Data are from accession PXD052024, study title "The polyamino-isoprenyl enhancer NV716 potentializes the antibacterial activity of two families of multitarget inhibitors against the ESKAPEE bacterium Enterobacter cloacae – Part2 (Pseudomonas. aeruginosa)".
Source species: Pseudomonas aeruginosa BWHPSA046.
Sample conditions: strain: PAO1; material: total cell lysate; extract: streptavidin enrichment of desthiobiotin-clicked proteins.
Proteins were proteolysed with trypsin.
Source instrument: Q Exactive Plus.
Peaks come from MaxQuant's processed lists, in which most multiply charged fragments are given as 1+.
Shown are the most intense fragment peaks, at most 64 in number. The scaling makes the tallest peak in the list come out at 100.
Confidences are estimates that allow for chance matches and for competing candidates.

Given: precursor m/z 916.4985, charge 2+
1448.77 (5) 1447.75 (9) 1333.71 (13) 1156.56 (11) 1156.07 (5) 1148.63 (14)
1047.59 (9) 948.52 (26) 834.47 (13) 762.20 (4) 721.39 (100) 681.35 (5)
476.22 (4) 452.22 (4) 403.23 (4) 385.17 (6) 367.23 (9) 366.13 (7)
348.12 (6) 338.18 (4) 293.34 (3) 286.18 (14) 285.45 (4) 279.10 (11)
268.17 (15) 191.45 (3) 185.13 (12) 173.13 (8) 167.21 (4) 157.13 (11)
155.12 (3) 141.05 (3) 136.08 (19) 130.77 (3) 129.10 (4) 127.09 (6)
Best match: AITVNGQTVNIPSYQVK (99%)
Chemical formula: C81H134N22O26 | Monoisotopic mass: 1830.9840 Da | Bond coverage: 9 of 16 | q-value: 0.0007 | Source protein: Small ribosomal subunit protein uS4 (rpsD, O52759) | Location: 122-138 | Taxon: Pseudomonas aeruginosa | Residues whose order the peaks leave open: A1-I2, G6-Q7, P12-K17
Fragment assignments:
129.10,y1-18
136.08,Imm-Y
157.13,a2
185.13,b2
268.17,b3-18
286.18,b3
367.23,b4-18
476.22,internal PSYQ
721.39,y6
834.47,y7
948.52,y8
1047.59,y9
1148.63,y10
1333.71,y12
1447.75,y13